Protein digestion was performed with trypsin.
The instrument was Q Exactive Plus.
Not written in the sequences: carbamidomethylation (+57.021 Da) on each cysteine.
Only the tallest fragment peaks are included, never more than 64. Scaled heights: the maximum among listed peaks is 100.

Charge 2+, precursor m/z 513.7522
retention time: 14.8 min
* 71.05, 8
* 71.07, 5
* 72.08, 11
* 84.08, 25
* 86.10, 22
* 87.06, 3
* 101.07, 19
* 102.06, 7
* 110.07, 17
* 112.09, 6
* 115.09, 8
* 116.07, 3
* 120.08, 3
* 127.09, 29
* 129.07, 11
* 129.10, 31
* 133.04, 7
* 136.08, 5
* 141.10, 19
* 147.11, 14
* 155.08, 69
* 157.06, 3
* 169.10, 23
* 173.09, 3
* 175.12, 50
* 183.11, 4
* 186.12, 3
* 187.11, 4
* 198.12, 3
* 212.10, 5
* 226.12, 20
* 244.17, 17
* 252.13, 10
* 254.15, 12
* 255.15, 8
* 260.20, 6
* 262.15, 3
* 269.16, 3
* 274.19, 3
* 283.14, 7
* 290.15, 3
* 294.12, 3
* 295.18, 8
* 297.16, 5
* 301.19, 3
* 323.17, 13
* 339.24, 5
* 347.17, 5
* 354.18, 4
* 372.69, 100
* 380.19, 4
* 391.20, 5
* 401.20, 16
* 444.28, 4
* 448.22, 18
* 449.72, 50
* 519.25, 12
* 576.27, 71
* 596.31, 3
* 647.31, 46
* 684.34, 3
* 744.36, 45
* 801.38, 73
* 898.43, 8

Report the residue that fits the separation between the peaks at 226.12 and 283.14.
Here the gap is 57.02, a match for glycine (G) with its residue mass of 57.02.

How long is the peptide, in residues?
12 residues in total.

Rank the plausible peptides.
GAPGPAGATGDR (very high, 99%)

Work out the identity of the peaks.
372.69 is y8²⁺; 801.38 is y9; 576.27 is y6; 155.08 is PG internal; 175.12 is y1; 449.72 is y10²⁺; 647.31 is y7; 744.36 is y8; 127.09 is PG-CO internal; 169.10 is AP internal; 226.12 is b3; 141.10 is AP-CO internal; 101.07 is a2; 448.22 is y4; 401.20 is y9²⁺; 323.17 is APGP internal; 519.25 is y5; 129.07 is b2; 252.13 is PGP internal; 255.15 is a4; 898.43 is y10; 283.14 is b4; 112.09 is Imm-R-NH3; 297.16 is PAGA internal; 347.17 is y3; 380.19 is b5; 198.12 is a3; 290.15 is y2; 173.09 is AT internal